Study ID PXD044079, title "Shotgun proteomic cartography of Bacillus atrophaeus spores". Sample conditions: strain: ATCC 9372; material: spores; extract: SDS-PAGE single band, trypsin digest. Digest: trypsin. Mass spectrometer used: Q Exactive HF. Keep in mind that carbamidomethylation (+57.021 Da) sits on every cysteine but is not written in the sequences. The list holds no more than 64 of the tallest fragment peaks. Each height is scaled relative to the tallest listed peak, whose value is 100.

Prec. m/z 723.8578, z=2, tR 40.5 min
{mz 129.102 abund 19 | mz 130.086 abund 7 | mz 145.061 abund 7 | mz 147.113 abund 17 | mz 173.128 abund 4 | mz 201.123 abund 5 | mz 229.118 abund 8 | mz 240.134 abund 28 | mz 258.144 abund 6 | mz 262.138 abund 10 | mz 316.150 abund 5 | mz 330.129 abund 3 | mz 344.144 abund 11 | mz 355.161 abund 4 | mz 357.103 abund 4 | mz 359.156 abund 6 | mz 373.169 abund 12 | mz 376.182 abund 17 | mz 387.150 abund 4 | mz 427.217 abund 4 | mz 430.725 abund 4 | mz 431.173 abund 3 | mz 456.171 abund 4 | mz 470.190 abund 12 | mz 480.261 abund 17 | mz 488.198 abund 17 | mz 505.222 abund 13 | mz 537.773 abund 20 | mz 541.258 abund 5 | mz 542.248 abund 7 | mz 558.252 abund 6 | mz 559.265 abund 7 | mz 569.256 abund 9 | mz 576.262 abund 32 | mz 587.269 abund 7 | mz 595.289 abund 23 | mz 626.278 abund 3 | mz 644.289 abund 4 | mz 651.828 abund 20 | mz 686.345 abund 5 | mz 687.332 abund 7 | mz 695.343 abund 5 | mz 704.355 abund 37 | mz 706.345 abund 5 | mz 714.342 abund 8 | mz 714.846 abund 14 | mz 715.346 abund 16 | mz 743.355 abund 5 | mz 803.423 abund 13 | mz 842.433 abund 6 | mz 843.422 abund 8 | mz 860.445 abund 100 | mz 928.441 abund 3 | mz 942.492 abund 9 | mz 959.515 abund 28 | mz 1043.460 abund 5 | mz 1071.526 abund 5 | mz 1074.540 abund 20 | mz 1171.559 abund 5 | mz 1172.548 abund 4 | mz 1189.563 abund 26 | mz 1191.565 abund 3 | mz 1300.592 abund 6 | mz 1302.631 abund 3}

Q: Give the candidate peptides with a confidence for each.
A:
1) GSLDDVGVKAENDK: very strong

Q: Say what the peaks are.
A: 860.445 [y8], 704.355 [y6], 576.262 [y5], 240.134 [b3-H2O], 959.515 [y9], 1189.563 [y11], 595.289 [y11 2+], 1074.540 [y10], 537.773 [y10 2+], 651.828 [y12 2+], 129.102 [y1-H2O], 147.113 [y1], 480.261 [y9 2+], 488.198 [b5], 376.182 [y3], 715.346 [p-NH3 2+], 714.846 [p-H2O 2+], 505.222 [y4], 803.423 [y7], 373.169 [b4], 470.190 [b5-H2O], 344.144 [internal-LDD], 262.138 [y2], 569.256 [b6-H2O], 942.492 [b10], 843.422 [y8-NH3], 229.118 [internal-LD], 130.086 [y1-NH3], 587.269 [b6], 687.332 [y6-NH3], 145.061 [b2], 258.144 [b3], 842.433 [y8-H2O], 558.252 [y5-H2O], 1300.592 [b13], 359.156 [y3-NH3], 1071.526 [b11], 743.355 [b8], 695.343 [y13 2+], 686.345 [y6-H2O], 316.150 [internal-SLD], 201.123 [internal-SL], 1171.559 [y11-H2O], 355.161 [b4-H2O], 644.289 [b7], 1172.548 [y11-NH3], 387.150 [internal-DDVG], 173.128 [internal-SL-CO], 427.217 [b9-H2O 2+], 430.725 [y8 2+], 626.278 [b7-H2O], 330.129 [internal-DDV], 431.173 [internal-SLDD]

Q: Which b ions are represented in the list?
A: b2, b3, b4, b5, b6, b7, b8, b10, b11 and b13.